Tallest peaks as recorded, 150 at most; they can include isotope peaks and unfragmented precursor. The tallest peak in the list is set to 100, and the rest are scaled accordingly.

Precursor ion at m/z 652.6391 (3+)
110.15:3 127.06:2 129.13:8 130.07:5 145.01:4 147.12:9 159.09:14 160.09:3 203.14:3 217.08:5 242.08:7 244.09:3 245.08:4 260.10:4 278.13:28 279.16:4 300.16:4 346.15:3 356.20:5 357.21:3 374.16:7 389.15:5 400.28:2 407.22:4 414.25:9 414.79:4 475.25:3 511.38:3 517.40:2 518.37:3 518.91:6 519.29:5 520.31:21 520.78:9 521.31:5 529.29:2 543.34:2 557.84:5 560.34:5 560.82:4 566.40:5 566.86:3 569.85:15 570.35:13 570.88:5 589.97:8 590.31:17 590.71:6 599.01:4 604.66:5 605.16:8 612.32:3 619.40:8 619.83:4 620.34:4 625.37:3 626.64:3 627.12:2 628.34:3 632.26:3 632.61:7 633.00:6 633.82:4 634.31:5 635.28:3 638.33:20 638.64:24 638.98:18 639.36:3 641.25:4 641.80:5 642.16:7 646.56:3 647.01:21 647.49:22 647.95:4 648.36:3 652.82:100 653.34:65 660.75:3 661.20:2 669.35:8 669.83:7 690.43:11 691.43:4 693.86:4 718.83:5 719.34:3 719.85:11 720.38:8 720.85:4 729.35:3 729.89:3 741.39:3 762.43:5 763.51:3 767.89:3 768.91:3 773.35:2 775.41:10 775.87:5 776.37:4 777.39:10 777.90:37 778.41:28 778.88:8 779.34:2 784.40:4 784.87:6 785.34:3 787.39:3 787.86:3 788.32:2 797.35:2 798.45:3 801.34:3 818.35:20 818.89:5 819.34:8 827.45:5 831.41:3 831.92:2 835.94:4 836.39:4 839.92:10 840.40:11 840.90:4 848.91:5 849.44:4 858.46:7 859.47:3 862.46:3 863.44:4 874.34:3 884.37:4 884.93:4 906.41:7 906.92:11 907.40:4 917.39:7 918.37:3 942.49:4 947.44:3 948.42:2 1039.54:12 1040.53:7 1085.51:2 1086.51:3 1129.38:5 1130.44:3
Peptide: (carb)-TDEEGKDVPDHAVLEMK
Estimated confidence: fair
Assigned peaks: {"147.12": "y1", "278.13": "y2", "407.22": "y3", "520.31": "y4", "619.40": "y5", "690.43": "y6", "827.45": "y7", "942.49": "y8", "1039.54": "y9", "569.85": "y10++", "719.85": "y13++", "784.40": "y14++", "848.91": "y15++", "906.41": "y16++", "145.01": "b1", "260.10": "b2", "389.15": "b3", "818.35": "b7", "917.39": "b8", "669.35": "b12++", "718.83": "b13++", "129.13": "y1-H2O", "242.08": "b2-H2O", "801.34": "b7-NH3", "775.41": "b14++ or y14-H2O++", "839.92": "b15++ or y15-H2O++", "647.01": "parent-H2O+++", "110.15": "imm. H", "918.37": "b8 isotope", "1040.53": "y9 isotope"}

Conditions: The sample comes from Homo sapiens. The peptides come from proteins digested with trypsin. How were the spectra acquired? On Orbitrap Fusion Lumos, using HCD. MS2 resolution: low (0.5 m/z tolerance).